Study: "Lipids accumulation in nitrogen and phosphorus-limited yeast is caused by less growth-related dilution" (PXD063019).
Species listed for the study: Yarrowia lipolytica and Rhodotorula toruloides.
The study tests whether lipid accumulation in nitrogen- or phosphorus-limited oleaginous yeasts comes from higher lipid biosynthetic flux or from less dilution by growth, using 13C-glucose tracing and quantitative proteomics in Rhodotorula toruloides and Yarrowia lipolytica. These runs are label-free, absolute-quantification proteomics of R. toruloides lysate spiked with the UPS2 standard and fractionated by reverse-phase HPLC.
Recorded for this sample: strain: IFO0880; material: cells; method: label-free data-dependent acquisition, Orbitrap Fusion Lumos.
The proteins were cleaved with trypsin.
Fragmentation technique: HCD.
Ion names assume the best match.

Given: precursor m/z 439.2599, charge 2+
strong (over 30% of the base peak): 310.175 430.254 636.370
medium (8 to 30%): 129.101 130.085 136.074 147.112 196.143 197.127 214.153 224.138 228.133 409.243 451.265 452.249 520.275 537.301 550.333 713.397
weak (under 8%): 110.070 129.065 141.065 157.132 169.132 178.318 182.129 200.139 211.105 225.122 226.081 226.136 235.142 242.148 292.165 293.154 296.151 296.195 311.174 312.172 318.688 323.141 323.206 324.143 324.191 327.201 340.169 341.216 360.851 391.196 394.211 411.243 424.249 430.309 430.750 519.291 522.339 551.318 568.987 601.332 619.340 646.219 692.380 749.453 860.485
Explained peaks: 129.101 = y(1)-H2O, 130.085 = y(1)-NH3, 136.074 = Y immonium, 147.112 = y(1), 200.139 = VQ-CO internal, 214.153 = a(2), 224.138 = b(2)-H2O, 225.122 = b(2)-NH3, 228.133 = VQ internal, 242.148 = b(2), 292.165 = y(2)-H2O, 310.175 = y(2), 318.688 = y(5)++, 323.206 = b(3)-H2O, 324.191 = b(3)-NH3, 327.201 = VQV internal, 341.216 = b(3), 391.196 = QVY internal, 409.243 = y(3), 430.254 = precursor-H2O++, 430.750 = precursor-NH3++, 451.265 = b(4)-H2O, 452.249 = b(4)-NH3, 519.291 = y(4)-H2O, 520.275 = y(4)-NH3, 537.301 = y(4), 550.333 = b(5)-H2O, 551.318 = b(5)-NH3, 619.340 = y(5)-NH3, 636.370 = y(5), 713.397 = b(6)-H2O, 749.453 = y(6)
Proposed peptides:
  QLVQVYK, very high
Mods: none | Precursor mass error: -1.9 ppm | Explained intensity: 83% | Bonds covered: 6 of 6 | Specificity: one end was not made by the enzyme